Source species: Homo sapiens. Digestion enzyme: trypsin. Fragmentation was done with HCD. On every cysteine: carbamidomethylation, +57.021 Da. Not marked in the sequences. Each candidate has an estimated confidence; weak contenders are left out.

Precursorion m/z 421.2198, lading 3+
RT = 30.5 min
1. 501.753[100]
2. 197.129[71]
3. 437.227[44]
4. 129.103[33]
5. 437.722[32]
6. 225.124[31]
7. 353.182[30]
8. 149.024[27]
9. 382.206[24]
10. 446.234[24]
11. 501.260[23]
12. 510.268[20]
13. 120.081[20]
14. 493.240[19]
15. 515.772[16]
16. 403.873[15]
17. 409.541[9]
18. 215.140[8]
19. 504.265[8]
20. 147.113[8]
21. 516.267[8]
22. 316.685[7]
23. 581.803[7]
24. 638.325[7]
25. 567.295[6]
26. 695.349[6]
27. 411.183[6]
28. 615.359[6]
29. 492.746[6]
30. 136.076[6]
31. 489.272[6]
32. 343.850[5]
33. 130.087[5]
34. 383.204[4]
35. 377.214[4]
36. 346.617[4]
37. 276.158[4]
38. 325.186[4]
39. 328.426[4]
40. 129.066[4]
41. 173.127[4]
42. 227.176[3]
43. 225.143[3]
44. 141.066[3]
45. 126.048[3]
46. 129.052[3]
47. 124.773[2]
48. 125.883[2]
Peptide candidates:
#1 ELQQMKDIEK | confident, 99%
Bond coverage: 7 of 9
Protein's organism: Homo sapiens
Annotated peaks:
1. 501.753[100] "y8-NH3++"
2. 197.129[71] "n/a"
3. 437.227[44] "y7-H2O++"
4. 129.103[33] "y1-H2O"
5. 437.722[32] "y7-NH3++"
6. 225.124[31] "b2-H2O"
7. 353.182[30] "b3-H2O"
8. 149.024[27] "n/a"
9. 382.206[24] "y6++"
10. 446.234[24] "y7++"
11. 501.260[23] "y8-H2O++"
12. 510.268[20] "y8++"
13. 120.081[20] "n/a"
14. 493.240[19] "n/a"
15. 515.772[16] "n/a"
16. 403.873[15] "n/a"
17. 409.541[9] "n/a"
18. 215.140[8] "a2"
19. 504.265[8] "y4"
20. 147.113[8] "y1"
21. 516.267[8] "n/a"
22. 316.685[7] "y5++"
23. 581.803[7] "n/a"
24. 638.325[7] "n/a"
25. 567.295[6] "n/a"
26. 695.349[6] "n/a"
27. 411.183[6] "n/a"
28. 615.359[6] "n/a"
29. 492.746[6] "n/a"
30. 136.076[6] "n/a"
31. 489.272[6] "n/a"
32. 343.850[5] "n/a"
33. 130.087[5] "y1-NH3"
34. 383.204[4] "n/a"
35. 377.214[4] "n/a"
36. 346.617[4] "n/a"
37. 276.158[4] "y2"
38. 325.186[4] "n/a"
39. 328.426[4] "n/a"
40. 129.066[4] "n/a"
41. 173.127[4] "n/a"
42. 227.176[3] "n/a"
43. 225.143[3] "n/a"
44. 141.066[3] "n/a"
45. 126.048[3] "n/a"
46. 129.052[3] "n/a"
47. 124.773[2] "n/a"
48. 125.883[2] "n/a"